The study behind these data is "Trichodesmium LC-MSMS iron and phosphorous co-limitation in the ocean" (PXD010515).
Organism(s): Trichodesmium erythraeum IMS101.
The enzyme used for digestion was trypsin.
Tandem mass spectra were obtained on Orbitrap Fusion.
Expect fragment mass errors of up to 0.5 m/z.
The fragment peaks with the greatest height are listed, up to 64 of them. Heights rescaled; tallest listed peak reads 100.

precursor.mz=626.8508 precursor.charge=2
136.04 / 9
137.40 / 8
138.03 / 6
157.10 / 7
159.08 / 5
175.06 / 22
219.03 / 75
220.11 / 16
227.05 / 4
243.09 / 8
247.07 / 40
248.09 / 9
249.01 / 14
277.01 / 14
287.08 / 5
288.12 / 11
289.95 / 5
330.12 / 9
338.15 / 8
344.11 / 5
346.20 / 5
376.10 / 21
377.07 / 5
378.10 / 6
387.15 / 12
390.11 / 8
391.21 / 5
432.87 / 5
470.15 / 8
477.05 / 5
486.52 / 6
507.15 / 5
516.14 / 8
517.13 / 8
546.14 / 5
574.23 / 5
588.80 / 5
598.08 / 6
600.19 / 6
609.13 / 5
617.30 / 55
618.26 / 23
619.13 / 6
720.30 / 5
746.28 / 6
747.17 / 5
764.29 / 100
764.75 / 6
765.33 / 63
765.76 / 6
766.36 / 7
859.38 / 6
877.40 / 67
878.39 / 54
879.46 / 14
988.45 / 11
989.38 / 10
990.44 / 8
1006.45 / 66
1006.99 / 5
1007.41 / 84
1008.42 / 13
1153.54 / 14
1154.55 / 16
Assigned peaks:
175.06 → y1+ +R
288.12 → y2+ +I
387.15 → y3+ +V
516.14 → y4+ +E
617.30 → y5+ +T
764.29 → y6+ +F
877.40 → y7+ +L
1006.45 → y8+ +E
1153.54 → y9+ +F
247.07 → b2+ +VF
376.10 → b3+ +E
157.10 → y1-H2O+
600.19 → y5-NH3+
746.28 → y6-H2O+
859.38 → y7-H2O+
988.45 → y8-H2O+
720.30 → b6-NH3+
219.03 → a2+
377.07 → b3+ isotope
Possible identities:
  VFELFTEVIR (99%)
Modifications: none; Elemental formula: C60H93N13O16; Calculated monoisotopic mass: 1251.6863 Da; Mass error: +0.6 ppm; Backbone bonds with an ion: 9 of 9; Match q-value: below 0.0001; Source protein: Peptidase M16-like (Tery_2774, Q110W7); Residues: 155-164